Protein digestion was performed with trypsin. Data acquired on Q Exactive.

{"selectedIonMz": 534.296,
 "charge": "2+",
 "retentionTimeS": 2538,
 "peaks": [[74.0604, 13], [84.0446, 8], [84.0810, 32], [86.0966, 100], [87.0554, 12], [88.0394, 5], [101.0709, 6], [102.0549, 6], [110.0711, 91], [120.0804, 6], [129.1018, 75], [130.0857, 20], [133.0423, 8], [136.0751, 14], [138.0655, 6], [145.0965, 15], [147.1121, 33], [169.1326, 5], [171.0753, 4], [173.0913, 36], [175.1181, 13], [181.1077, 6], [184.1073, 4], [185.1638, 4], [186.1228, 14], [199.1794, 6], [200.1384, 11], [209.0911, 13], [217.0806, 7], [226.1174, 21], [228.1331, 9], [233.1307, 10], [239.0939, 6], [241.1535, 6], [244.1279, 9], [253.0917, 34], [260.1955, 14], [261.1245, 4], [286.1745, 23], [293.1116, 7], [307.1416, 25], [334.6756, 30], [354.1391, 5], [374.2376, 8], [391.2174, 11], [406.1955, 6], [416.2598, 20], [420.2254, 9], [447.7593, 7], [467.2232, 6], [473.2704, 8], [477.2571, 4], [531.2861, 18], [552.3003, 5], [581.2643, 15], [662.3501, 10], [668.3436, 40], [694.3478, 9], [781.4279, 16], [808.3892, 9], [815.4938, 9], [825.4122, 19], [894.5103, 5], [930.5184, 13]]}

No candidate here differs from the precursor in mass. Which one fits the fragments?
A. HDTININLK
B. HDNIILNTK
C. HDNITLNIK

Pick A, HDTININLK.

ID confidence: 0.99
Fragment matches:
| m/z | ion |
|---|---|
| 74.0604 | immonium T |
| 84.0810 | immonium K-NH3 |
| 86.0966 | immonium L/I |
| 87.0554 | immonium N |
| 88.0394 | immonium D |
| 110.0711 | immonium H |
| 129.1018 | y1-H2O+ |
| 130.0857 | y1-NH3+ |
| 147.1121 | y1+ |
| 253.0917 | b2+ |
| 260.1955 | y2+ |
| 354.1391 | b3+ |
| 374.2376 | y3+ |
| 467.2232 | b4+ |
| 581.2643 | b5+ |
| 694.3478 | b6+ |
| 808.3892 | b7+ |
| 815.4938 | y7+ |
| 930.5184 | y8+ |